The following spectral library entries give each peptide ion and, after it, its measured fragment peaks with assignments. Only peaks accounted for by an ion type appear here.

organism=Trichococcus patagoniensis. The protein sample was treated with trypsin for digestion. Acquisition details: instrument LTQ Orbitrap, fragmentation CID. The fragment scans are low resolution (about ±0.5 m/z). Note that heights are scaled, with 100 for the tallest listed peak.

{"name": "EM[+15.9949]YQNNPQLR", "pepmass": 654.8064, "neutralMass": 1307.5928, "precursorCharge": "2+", "mz_values": [288.13,513.33,550.11,627.24,645.53,664.02,741.37,796.15,869.50,1032.31], "intensity_values": [9,100,12,55,47,29,60,32,9,32], "ann": ["y2","y4","b4-18","y5","p-18^2","b5-18","y6","b6","y7","y8"]}
Confidence: 99%